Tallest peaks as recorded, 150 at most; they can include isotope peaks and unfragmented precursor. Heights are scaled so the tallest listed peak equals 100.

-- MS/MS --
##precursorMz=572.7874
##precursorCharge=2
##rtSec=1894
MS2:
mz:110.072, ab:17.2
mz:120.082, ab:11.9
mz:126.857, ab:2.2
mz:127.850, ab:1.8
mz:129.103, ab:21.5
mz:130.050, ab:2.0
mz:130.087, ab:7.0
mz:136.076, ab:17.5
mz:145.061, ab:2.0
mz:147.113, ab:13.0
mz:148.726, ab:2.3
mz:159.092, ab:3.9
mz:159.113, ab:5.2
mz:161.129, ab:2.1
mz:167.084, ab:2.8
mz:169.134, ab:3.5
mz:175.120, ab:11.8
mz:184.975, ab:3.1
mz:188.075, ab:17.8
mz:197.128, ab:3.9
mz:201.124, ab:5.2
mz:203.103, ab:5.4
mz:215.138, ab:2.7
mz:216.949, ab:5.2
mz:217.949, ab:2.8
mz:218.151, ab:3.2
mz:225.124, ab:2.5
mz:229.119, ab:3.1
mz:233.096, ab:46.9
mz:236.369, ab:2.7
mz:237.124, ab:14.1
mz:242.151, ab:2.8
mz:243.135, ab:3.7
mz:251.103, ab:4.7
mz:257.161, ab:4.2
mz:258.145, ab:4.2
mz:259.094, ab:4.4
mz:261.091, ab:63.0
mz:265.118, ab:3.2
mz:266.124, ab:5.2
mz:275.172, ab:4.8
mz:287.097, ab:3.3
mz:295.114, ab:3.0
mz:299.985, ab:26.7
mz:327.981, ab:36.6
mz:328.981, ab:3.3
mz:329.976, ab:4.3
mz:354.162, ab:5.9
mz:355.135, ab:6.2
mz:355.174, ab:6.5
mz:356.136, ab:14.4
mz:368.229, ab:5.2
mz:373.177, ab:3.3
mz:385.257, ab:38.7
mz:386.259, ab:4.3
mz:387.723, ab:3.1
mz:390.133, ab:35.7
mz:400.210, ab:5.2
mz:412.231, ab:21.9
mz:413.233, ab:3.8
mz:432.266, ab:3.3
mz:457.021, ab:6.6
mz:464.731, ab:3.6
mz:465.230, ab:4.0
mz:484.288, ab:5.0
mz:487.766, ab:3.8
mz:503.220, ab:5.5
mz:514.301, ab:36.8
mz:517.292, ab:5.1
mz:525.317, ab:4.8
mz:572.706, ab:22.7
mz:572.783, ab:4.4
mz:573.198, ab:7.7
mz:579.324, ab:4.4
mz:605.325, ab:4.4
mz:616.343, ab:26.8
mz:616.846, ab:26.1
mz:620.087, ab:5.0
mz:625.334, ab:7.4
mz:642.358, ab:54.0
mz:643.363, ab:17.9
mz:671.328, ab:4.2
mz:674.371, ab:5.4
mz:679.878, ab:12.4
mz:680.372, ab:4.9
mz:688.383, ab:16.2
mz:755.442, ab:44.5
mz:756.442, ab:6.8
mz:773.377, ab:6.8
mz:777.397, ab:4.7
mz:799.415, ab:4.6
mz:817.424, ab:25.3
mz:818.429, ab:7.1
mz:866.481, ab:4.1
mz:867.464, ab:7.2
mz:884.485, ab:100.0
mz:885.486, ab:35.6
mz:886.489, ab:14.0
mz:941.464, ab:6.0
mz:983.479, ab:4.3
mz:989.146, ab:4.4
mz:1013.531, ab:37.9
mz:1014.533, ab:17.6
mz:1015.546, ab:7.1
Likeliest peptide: MEELQEPLR, probability 0.99
Modified residues: none
Chemical formula: C48H81N13O17S
Share of listed intensity explained: 51%
From protein: RNA polymerase II elongation factor ELL3 (ELL3, Q9HB65)
Taxon: Homo sapiens
Measured neutral mass: 1143.560 Da
Residues whose order the peaks leave open: P7-L8
Fragment ions: 884.485: y7; 261.091: b2; 642.358: y5; 233.096: a2; 755.442: y6; 385.257: y3; 1013.531: y8; 514.301: y4; 390.133: b3; 885.486: y7 iso1; 643.363: y5 iso1; 1014.533: y8 iso1; 886.489: y7 iso2; 175.120: y1; 625.334: y5-NH3; 867.464: y7-NH3; 1015.546: y8 iso2; 756.442: y6 iso1; 503.220: b4; 368.229: y3-NH3; 259.094: int(EE); 386.259: y3 iso1; 866.481: y7-H2O; 243.135: int(EL); 242.151: int(LQ); 215.138: int(EL-CO); 225.124: int(EL-H2O)

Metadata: Sample: Homo sapiens. Digestion of the proteins employed trypsin. Precursor fragmentation: HCD.